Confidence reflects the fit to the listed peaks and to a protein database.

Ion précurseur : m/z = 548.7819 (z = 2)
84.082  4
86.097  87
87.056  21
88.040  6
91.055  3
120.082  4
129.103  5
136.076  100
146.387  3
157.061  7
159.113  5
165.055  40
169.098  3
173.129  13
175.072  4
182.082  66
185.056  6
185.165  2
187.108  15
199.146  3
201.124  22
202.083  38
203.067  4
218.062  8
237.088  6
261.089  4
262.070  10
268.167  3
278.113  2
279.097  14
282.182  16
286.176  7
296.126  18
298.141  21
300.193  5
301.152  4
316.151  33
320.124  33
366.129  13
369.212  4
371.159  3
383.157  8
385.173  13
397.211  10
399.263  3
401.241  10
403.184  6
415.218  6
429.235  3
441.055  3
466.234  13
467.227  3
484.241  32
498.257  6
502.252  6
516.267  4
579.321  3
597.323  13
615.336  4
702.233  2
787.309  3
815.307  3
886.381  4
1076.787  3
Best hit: LSDISVVSNY - confident, 99%
Mods: none | Theoretical neutral mass: 1095.5448 Da | Precursor error: +4.0 ppm | Bond coverage: 8 of 9 | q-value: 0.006 | Protein match: Interferon-induced protein 44 (IFI44, Q8TCB0) | Position in protein: 383-392 | Neutral mass: 1095.549 Da
Annotation:
86.097: immonium L/I
87.056: immonium N
88.040: immonium D
136.076: immonium Y
159.113: internal SV-CO
169.098: internal SV-H2O
173.129: a2
175.072: internal SD-CO
182.082: y1
185.056: internal SD-H2O
187.108: internal SV
199.146: internal VV
201.124: b2
202.083: internal SN
203.067: internal SD
268.167: internal SVV-H2O
278.113: y2-H2O
279.097: y2-NH3
282.182: internal ISV-H2O
286.176: internal SVV
296.126: y2
298.141: b3-H2O
300.193: internal ISV
301.152: internal VSN
316.151: b3
366.129: y3-NH3
383.157: y3
399.263: internal ISVV
401.241: a4
403.184: internal SDIS
415.218: internal DISV
429.235: b4
498.257: b5-H2O
516.267: b5
597.323: b6-H2O
615.336: b6

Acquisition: The sample was sourced from Homo sapiens. Sample conditions: extract: MHC class I immunoprecipitated peptides. Enzyme field: none; sample not digested. Instrument = orbitrap.